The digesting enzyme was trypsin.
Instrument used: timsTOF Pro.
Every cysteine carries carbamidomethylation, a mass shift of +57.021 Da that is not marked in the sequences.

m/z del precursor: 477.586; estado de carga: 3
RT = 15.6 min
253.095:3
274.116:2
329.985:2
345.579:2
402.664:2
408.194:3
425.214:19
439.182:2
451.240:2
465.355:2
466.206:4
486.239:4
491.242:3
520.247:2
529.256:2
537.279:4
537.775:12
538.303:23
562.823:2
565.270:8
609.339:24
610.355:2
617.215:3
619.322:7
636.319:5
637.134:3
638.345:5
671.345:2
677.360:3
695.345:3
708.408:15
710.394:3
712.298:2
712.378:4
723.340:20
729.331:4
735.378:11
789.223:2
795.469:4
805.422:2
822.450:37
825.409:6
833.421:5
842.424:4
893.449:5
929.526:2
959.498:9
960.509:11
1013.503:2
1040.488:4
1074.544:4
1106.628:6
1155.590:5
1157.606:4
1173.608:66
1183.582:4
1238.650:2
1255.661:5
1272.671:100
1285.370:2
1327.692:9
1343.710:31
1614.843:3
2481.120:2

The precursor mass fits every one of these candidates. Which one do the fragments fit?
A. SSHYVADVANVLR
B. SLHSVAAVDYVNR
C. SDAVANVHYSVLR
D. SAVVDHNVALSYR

Option D: SAVVDHNVALSYR. Tally of matched b and y ions: 1 for A, 2 for B, 1 for C and 13 for D.

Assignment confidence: 99%
Labelled peaks: 253.095 [DH internal]; 408.194 [y3-NH3]; 425.214 [y3]; 466.206 [VDHN internal]; 529.256 [y9-NH3^2]; 537.775 [y9^2]; 538.303 [y4]; 609.339 [y5]; 695.345 [a7]; 708.408 [y6]; 723.340 [b7]; 805.422 [y7-NH3]; 822.450 [y7]; 893.449 [b9]; 959.498 [y8]; 960.509 [y8 M+1]; 1074.544 [y9]; 1155.590 [y10-H2O]; 1173.608 [y10]; 1255.661 [y11-NH3]; 1272.671 [y11]; 1343.710 [y12]